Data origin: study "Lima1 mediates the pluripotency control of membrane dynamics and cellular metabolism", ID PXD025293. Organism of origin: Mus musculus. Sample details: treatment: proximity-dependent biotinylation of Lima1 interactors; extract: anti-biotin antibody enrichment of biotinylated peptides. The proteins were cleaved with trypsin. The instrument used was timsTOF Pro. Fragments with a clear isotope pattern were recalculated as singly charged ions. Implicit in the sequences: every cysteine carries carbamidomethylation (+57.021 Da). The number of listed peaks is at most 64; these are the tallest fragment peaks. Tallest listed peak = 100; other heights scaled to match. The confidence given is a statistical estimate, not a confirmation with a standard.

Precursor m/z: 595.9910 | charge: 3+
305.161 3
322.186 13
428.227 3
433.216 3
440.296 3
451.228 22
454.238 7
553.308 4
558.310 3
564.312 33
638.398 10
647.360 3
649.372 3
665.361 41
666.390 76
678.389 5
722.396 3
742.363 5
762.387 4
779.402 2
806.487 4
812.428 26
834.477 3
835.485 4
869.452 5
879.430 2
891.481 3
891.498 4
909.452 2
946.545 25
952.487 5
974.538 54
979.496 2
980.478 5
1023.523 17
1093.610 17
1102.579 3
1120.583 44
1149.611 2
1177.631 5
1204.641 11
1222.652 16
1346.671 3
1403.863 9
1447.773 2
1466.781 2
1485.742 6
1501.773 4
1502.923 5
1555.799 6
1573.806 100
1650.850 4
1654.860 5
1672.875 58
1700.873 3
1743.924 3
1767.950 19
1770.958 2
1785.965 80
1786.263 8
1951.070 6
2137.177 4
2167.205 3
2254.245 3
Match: LVARPEPAT(-18.01)GFTLEFR
Confidence in the match: 0.90
Modifications: dehydration on T9; Molecular formula: C83H128N22O22; Precursor mass error: -3.5 ppm; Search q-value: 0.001; Protein match: Fascin (Fscn1, Q61553); Position in protein: 202-217; Taxon: Mus musculus; Measured neutral mass: 1784.951 Da; Residues whose order the peaks leave open: A3-R4, P5-E6, F15-R16
Ions assigned:
y2: 322.186
y3: 451.228
y4: 564.312
y5: 665.361
y6: 812.428
y7: 869.452
y8: 952.487
y9: 1023.523
y10: 1120.583
y12: 1346.671
y14: 1573.806
y15: 1672.875
b4: 440.296
b6: 666.390
b8: 834.477
b10: 974.538
b12: 1222.652
y2-NH3: 305.161
y3-H2O: 433.216
y13-NH3: 1485.742
y14-H2O: 1555.799
y15-H2O: 1654.860
b12-H2O: 1204.641
a6: 638.398
a8: 806.487
a10: 946.545
precursor: 1785.965
internal ARPE: 454.238